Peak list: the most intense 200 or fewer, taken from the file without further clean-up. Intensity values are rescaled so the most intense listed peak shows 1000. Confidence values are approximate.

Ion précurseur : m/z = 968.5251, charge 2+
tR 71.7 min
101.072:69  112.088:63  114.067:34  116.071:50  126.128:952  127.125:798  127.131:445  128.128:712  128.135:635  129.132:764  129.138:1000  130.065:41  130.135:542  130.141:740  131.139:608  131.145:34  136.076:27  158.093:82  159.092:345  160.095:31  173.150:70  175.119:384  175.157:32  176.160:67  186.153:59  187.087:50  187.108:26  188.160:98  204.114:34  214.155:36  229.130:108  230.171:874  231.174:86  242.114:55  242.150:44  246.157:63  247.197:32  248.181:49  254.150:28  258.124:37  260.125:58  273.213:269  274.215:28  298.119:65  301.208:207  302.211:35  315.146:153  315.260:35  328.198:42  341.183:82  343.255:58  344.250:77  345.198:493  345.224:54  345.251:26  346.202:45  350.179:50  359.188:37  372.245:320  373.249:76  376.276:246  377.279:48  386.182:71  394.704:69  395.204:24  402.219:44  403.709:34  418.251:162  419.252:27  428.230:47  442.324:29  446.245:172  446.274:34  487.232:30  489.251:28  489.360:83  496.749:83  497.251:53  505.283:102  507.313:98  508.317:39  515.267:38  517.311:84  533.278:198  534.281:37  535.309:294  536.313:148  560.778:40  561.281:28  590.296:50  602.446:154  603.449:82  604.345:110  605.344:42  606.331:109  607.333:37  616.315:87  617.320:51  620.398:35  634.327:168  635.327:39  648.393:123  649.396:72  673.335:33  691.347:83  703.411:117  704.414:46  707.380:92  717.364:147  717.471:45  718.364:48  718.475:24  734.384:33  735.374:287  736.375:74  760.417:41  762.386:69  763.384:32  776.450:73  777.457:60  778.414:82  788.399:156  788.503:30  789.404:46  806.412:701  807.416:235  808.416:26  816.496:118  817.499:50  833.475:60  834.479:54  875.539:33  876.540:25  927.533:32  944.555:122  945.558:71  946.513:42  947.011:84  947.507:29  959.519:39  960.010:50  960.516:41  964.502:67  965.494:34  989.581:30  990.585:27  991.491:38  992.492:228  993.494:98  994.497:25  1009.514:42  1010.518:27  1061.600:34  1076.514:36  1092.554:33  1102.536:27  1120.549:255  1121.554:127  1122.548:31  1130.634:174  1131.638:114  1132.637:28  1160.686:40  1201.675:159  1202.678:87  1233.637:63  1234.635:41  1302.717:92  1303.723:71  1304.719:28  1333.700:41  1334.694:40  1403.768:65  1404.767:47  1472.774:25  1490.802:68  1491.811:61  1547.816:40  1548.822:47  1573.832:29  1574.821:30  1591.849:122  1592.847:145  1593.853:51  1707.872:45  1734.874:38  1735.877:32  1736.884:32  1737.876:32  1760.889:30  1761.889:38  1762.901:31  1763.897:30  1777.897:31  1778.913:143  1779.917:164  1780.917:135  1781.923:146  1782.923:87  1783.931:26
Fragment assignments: [(101.072, "imm. Q"), (112.088, "imm. R-NH3"), (126.128, "reporter ion"), (127.125, "reporter ion"), (127.131, "reporter ion"), (128.128, "reporter ion"), (128.135, "reporter ion"), (129.132, "reporter ion"), (129.138, "reporter ion"), (130.135, "reporter ion"), (130.141, "reporter ion"), (131.139, "reporter ion"), (131.145, "reporter ion"), (158.093, "y1-NH3"), (159.092, "imm. W"), (160.095, "imm. W isotope"), (175.119, "y1"), (187.108, "VS internal"), (214.155, "QI-CO internal"), (229.130, "y2-NH3"), (230.171, "whole tag"), (231.174, "whole tag isotope"), (242.114, "SAT-H2O internal"), (242.150, "QI internal"), (246.157, "y2"), (258.124, "AW internal"), (260.125, "SAT internal"), (315.146, "WQ internal"), (328.198, "y3-NH3"), (345.198, "b1"), (345.224, "y3"), (346.202, "b1 isotope"), (386.182, "AWQ internal"), (418.251, "a2"), (419.252, "a2 isotope"), (428.230, "WQI internal"), (446.245, "b2"), (446.274, "y4"), (487.232, "TAWQ internal"), (505.283, "a3"), (515.267, "b3-H2O"), (517.311, "y5"), (533.278, "b3"), (534.281, "b3 isotope"), (604.345, "y6"), (605.344, "y6 isotope"), (606.331, "a4"), (607.333, "a4 isotope"), (616.315, "b4-H2O"), (617.320, "b4-H2O isotope"), (634.327, "b4"), (635.327, "b4 isotope"), (703.411, "y7"), (704.414, "y7 isotope"), (707.380, "a5"), (717.364, "b5-H2O"), (718.364, "b5-H2O isotope"), (735.374, "b5"), (736.375, "b5 isotope"), (778.414, "a6"), (788.399, "b6-H2O"), (789.404, "b6-H2O isotope"), (806.412, "b6"), (807.416, "b6 isotope"), (808.416, "b6 2nd isotope"), (816.496, "y8"), (817.499, "y8 isotope"), (927.533, "y9-NH3"), (944.555, "y9"), (945.558, "y9 isotope"), (959.519, "p-H2O 2+"), (964.502, "a7"), (992.492, "b7"), (993.494, "b7 isotope"), (994.497, "b7 2nd isotope"), (1092.554, "a8"), (1102.536, "b8-H2O"), (1120.549, "b8"), (1121.554, "b8 isotope"), (1122.548, "b8 2nd isotope"), (1130.634, "y10"), (1131.638, "y10 isotope"), (1132.637, "y10 2nd isotope"), (1201.675, "y11"), (1202.678, "y11 isotope"), (1233.637, "b9"), (1234.635, "b9 isotope"), (1302.717, "y12"), (1303.723, "y12 isotope"), (1304.719, "y12 2nd isotope"), (1403.768, "y13"), (1404.767, "y13 isotope"), (1472.774, "b12-H2O"), (1490.802, "y14"), (1491.811, "y14 isotope"), (1591.849, "y15"), (1592.847, "y15 isotope"), (1593.853, "y15 2nd isotope")]
Assignment: (tmt)-DTSTTAWQIVSATVAR
Conf.: very high
Modifications: a TMT 6/10/11-plex tag on the N-terminus; Calculated mass: 1935.0264 Da; Source protein: Titin (Ttn, A2ASS6); Residues whose order the peaks leave open: none

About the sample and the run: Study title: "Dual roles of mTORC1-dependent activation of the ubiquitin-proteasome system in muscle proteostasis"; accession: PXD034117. The biological material was derived from Mus musculus. Sample details: material: skeletal muscle. The proteins underwent trypsin digestion. MS used: Q Exactive HF.